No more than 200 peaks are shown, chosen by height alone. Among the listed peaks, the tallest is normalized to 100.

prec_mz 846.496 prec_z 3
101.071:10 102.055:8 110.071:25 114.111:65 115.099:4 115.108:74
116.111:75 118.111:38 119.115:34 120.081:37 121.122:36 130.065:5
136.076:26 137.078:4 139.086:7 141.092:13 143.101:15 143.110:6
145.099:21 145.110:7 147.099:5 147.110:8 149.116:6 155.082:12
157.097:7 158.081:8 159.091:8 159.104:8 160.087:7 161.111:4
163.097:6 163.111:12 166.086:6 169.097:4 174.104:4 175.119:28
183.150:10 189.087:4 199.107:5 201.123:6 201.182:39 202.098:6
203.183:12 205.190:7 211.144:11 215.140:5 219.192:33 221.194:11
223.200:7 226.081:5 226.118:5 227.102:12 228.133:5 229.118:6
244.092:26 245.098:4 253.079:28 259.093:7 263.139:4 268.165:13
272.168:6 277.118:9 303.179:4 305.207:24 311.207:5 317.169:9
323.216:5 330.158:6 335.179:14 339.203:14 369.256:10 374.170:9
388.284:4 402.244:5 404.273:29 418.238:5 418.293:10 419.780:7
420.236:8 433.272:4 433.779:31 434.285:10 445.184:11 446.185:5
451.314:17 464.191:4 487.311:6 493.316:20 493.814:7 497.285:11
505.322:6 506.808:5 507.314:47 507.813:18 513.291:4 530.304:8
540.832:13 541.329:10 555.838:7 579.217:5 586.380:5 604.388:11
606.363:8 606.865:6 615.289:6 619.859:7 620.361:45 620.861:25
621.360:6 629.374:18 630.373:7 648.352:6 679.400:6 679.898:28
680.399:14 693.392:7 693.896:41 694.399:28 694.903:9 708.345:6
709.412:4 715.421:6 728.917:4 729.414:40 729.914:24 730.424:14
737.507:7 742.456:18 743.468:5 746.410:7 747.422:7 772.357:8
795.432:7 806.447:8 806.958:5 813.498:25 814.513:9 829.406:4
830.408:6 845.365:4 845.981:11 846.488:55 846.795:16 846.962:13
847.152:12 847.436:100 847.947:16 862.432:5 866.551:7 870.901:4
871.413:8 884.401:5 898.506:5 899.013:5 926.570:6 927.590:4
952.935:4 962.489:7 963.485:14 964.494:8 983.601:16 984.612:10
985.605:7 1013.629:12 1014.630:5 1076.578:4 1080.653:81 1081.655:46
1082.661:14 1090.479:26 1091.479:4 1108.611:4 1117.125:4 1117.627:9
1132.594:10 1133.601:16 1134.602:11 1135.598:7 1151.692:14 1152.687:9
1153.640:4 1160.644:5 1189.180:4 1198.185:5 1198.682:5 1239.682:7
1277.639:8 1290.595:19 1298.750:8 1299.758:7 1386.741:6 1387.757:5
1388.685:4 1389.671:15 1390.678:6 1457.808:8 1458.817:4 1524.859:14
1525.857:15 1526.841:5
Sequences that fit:
#1 (itraq8)-K(itraq8)EFPEFAPGLAIVQVGAR - 99%
Mods: an iTRAQ 8-plex tag on the N-terminus and an iTRAQ 8-plex tag on K1; Formula: C104[13C]14H189N29[15N]2O30; Theoretical neutral mass: 2536.4627 Da; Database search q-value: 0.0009; Observed mass: 2536.466 Da; Stretches of unproven order: G16-A17
Marked peaks:
ion	m/z
imm Q	101.071
imm E	102.055
reporter ion	114.111
reporter ion	115.108
reporter ion	116.111
reporter ion	118.111
reporter ion	119.115
reporter ion	121.122
y1	175.119
internal APG	226.118
internal VGA	228.133
internal PGL	268.165
y3	303.179
internal APGL	339.203
b1++	369.256
internal EFP	374.170
y4	402.244
b2++	433.779
b2++ isotope	434.285
b3++	507.314
b3++ isotope	507.813
y5	530.304
y11++	540.832
y11++ isotope	541.329
b4++	555.838
b5++	620.361
b5++ isotope	620.861
b5++ 2nd isotope	621.360
y6	629.374
y6 isotope	630.373
b6++	693.896
b6++ isotope	694.399
b6++ 2nd isotope	694.903
b7++	729.414
b7++ isotope	729.914
b1	737.507
y7	742.456
b9++	806.447
y8	813.498
p+++	846.488
b2	866.551
b11++	898.506
b11++ isotope	899.013
y9	926.570
y10	983.601
y10 isotope	984.612
b3	1013.629
b3 isotope	1014.630
y11	1080.653
y11 isotope	1081.655
y11 2nd isotope	1082.661
y12	1151.692
y12 isotope	1152.687
y13	1298.750
y13 isotope	1299.758
b7	1457.808
b7 isotope	1458.817
y15	1524.859
y15 isotope	1525.857
Further peaks fit a co-eluting peptide: (itraq8)-VTVPIVSDDEC(cam)R, charge 2, m/z 847.44; its peaks: y3 464.191, y4 579.217, y9 1090.479, y11 1290.595

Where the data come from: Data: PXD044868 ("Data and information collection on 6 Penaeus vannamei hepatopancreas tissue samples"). The biological source of the sample is Penaeus vannamei. Sample details: material: hepatopancreas; treatment: white spot syndrome virus infection; time: 12 h post infection. Enzymatic digestion was performed using trypsin. Analysis was carried out on Q Exactive HF.